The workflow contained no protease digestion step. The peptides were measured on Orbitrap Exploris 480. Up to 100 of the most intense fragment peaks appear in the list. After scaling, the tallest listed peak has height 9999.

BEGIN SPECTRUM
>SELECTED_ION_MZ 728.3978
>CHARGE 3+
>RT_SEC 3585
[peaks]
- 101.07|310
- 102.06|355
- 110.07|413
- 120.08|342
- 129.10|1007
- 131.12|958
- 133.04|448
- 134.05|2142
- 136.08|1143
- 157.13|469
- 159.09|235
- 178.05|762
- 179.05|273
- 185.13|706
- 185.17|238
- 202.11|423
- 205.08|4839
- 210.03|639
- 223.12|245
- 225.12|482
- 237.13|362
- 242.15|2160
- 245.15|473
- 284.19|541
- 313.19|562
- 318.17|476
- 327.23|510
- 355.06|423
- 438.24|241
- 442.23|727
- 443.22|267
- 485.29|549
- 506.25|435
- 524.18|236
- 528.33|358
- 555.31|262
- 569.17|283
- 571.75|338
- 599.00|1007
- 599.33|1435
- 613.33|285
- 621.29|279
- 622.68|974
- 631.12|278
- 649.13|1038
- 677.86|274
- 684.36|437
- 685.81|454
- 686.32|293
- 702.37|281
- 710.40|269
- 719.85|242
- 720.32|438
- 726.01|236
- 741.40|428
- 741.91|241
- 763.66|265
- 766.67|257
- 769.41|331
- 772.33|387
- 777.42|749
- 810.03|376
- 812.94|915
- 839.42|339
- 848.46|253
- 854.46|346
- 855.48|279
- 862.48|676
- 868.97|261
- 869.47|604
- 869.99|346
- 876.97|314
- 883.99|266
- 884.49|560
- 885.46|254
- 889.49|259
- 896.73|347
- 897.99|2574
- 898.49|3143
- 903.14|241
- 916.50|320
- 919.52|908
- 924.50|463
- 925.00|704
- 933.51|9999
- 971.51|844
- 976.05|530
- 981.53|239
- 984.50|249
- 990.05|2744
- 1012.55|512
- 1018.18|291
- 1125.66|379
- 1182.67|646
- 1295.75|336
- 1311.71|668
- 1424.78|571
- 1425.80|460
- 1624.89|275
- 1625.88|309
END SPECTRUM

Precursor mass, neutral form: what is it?
Evaluating 3 × (m/z − 1.00728) gives 2182.172 Da.

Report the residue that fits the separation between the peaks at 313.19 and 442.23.
With a residue mass of 129.04, glutamate (E) matches the gap of 129.04.

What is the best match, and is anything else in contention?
{"LQAEIEGLKGQRASLEAAIAD": "high, 99%"}

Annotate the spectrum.
ion	m/z
b(18)++	933.51
y(2)	205.08
b(17)++ M+1	898.49
b(19)++	990.05
b(17)++	897.99
b(2)	242.15
y(1)	134.05
y(19)++	971.51
b(4)	442.23
int. AI	185.13
b(18)-NH3++	925.00
b(16)++	862.48
y(13)-H2O	1311.71
y(14)-H2O	1424.78
b(3)	313.19
b(2)-NH3	225.12
y(3)	318.17
int. AI-CO	157.13
b(18)-H2O++	924.50
b(6)	684.36
immonium E	102.06
b(8)	854.46
immonium Q	101.07
y(7)	702.37
b(5)	555.31
b(17)-NH3++	889.49
y(15)-NH3++	741.91

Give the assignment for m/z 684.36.
That peak, m/z 684.36, is b(6): the first 6 residues (LQAEIE), charge 1+.

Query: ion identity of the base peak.
At m/z 933.51 the ion is b(18)++, which denotes the first 18 residues (LQAEIEGLKGQRASLEAA), charge 2+.